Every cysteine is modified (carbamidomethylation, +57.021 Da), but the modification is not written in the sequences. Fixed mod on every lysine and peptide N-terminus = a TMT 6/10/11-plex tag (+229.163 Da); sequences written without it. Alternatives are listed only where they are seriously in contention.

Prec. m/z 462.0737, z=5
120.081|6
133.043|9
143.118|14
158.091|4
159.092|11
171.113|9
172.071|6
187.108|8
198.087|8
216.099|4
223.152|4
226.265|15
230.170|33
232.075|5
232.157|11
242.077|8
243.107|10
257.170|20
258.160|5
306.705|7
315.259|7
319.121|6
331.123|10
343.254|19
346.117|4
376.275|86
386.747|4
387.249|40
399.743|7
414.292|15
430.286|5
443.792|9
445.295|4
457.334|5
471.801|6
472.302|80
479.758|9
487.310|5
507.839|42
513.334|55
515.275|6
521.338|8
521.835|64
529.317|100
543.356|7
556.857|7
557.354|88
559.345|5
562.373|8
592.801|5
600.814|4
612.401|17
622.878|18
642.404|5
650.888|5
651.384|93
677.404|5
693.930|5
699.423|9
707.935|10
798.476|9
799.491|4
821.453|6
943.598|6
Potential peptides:
- KADIGVAMGIAGSDVSK (confidence 99%)
Mods: only the fixed ones
Molecular formula: C92[13C]12H179N22[15N]3O30S
Error: +1.6 ppm
Cleavages seen: 13 of 16
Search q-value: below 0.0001
Measured neutral mass: 2305.332 Da
Order taken from the database: K1-D3, G12-S13
Matched peaks:
120.081|6 [unknown]
133.043|9 [unknown]
143.118|14 [internal-IG-CO]
158.091|4 [unknown]
159.092|11 [unknown]
171.113|9 [internal-IG]
172.071|6 [unknown]
187.108|8 [internal-VS]
198.087|8 [internal-AGS-H2O]
216.099|4 [internal-AGS]
223.152|4 [y(2)-H2O++]
226.265|15 [unknown]
230.170|33 [tag ion]
232.075|5 [unknown]
232.157|11 [y(2)++]
242.077|8 [unknown]
243.107|10 [unknown]
257.170|20 [unknown]
258.160|5 [unknown]
306.705|7 [unknown]
315.259|7 [unknown]
319.121|6 [unknown]
331.123|10 [internal-AGSD]
343.254|19 [unknown]
346.117|4 [unknown]
376.275|86 [y(1)]
386.747|4 [unknown]
387.249|40 [b(3)++]
399.743|7 [unknown]
414.292|15 [unknown]
430.286|5 [unknown]
443.792|9 [b(4)++]
445.295|4 [y(2)-H2O]
457.334|5 [unknown]
471.801|6 [unknown]
472.302|80 [b(5)++]
479.758|9 [unknown]
487.310|5 [unknown]
507.839|42 [unknown]
513.334|55 [unknown]
515.275|6 [unknown]
521.338|8 [unknown]
521.835|64 [b(6)++]
529.317|100 [unknown]
543.356|7 [unknown]
556.857|7 [unknown]
557.354|88 [b(7)++]
559.345|5 [unknown]
562.373|8 [y(3)]
592.801|5 [unknown]
600.814|4 [unknown]
612.401|17 [unknown]
622.878|18 [b(8)++]
642.404|5 [unknown]
650.888|5 [unknown]
651.384|93 [b(9)++]
677.404|5 [y(4)]
693.930|5 [unknown]
699.423|9 [unknown]
707.935|10 [b(10)++]
798.476|9 [unknown]
799.491|4 [unknown]
821.453|6 [y(6)]
943.598|6 [b(5)]

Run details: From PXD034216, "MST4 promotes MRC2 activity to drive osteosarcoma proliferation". The material is from Homo sapiens. Recorded for this sample: strain: SaOS-2; material: osteosarcoma cells; tmt mix: MST4 overexpression and empty vector control, three replicates each. The digest was prepared with trypsin. Fragmentation by HCD; spectra measured on Orbitrap Fusion.